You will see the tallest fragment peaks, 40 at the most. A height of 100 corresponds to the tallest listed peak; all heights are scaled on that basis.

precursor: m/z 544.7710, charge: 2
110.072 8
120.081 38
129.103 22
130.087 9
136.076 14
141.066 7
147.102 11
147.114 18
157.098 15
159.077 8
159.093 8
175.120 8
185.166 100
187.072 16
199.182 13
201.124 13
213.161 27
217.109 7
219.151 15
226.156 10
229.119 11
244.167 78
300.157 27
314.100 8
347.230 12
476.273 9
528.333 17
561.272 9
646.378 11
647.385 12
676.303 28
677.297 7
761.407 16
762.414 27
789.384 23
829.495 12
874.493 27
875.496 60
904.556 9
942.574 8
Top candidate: ADILDAMDPK [firm]
Elemental formula: C46H77N11O17S
Intensity explained: 32%
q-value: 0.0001
Protein match: Cytochrome c oxidase assembly factor 6 (COA6, Q3E846)
Position in protein: 39-48
Species: Saccharomyces cerevisiae
Measured neutral mass: 1087.527 Da
Stretches of unproven order: A1-D2, A6-D8
Marked peaks: y1-H2O+ (129.10), y1-NH3+ (130.09), y1+ (147.11), a2+ (159.08), b2+ (187.07), y2-H2O+ (226.16), y2+ (244.17), b3+ (300.16), y5+ (561.27), y6+ (676.30), y7+ (789.38)

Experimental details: The sample derives from Saccharomyces cerevisiae. The study screens AMPylated (and phosphorylated) proteins in yeast mitochondria from wild-type cells and cells lacking the SelO-family AMPylase Fmp40. Percoll-purified mitochondria from both strains were analysed label-free, alongside Trx3-myc pull-downs from both backgrounds. A role for Atp16 serine 29 modification in ATP synthase coupling was then tested with point mutants. Conditions of this sample: material: mitochondria; genotype: fmp40 deletion; method: Orbitrap Exploris 480, DDA positive mode. Peptides were generated by digestion with trypsin. The technique used to fragment the peptides was HCD.